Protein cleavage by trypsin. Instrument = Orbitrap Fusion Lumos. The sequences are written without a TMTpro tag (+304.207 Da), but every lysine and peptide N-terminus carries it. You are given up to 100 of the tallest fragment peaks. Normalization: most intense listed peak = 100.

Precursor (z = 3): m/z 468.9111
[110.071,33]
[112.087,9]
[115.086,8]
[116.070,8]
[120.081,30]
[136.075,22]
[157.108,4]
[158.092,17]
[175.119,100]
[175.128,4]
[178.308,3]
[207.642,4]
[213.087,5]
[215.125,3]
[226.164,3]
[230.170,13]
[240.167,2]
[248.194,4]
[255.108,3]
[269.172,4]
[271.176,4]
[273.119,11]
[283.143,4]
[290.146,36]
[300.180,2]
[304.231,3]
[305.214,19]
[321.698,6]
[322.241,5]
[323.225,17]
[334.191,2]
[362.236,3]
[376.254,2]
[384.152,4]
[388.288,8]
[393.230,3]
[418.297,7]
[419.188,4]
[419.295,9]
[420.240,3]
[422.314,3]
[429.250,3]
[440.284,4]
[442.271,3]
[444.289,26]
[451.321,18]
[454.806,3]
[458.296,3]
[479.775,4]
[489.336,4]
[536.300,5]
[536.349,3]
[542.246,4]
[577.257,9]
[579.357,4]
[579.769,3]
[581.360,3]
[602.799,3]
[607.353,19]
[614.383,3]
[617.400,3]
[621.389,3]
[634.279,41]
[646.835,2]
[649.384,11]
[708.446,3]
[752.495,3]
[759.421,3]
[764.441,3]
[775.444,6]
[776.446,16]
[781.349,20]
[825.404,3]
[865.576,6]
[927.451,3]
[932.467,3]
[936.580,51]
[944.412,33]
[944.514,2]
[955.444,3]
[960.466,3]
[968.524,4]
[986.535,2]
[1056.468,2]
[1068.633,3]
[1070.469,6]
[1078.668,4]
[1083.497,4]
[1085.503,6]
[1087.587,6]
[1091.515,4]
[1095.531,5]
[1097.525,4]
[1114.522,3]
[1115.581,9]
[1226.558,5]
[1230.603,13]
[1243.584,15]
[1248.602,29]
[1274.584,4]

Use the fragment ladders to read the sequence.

The precursor sits at m/z 468.9111 with charge 3+, so the neutral mass is 1403.711 Da.

y ions read from the C-terminal end; the starting point is water plus a proton (19.018):
y1 175.119: +156.101 = R
y2 290.146: +115.027 = D
y3 419.188: +129.042 = E
y5 577.257: +158.069 = possibly A + S, or G + T (order not shown)
y6 634.279: +57.022 = G
y7 781.349: +147.070 = F
y8 944.412: +163.063 = Y
Step from the last y ion to MH+: 460.31 = R with the terminal +304.21

b series, read from the N-terminus, beginning at a proton (1.007):
b 986.535: +985.528 = a stretch of undetermined residues
b 1115.581: +129.046 = E
b 1230.603: +115.022 = D
Step from the final b ion to the whole peptide (MH+ - H2O): 156.11 = R

What the steps support is RYFG<158.069>EDR; they leave the rest open.

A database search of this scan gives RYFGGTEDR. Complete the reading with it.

The gap of 158.069 is GT, calculated 158.069.
The peptide's calculated mass is 1403.712 Da.

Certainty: confident
Explained peaks: R-NH3 immonium = 112.087 | F immonium = 120.081 | Y immonium = 136.075 | y1-H2O = 157.108 | y1-NH3 = 158.092 | y1 = 175.119 | y2-NH3 = 273.119 | y2 = 290.146 | cleaved tag = 305.214 | y3 = 419.188 | y5 = 577.257 | b2-NH3 = 607.353 | y6 = 634.279 | y7 = 781.349 | y8 = 944.412 | b6-H2O = 968.524 | b6 = 986.535 | a7 = 1087.587 | b7 = 1115.581 | b8 = 1230.603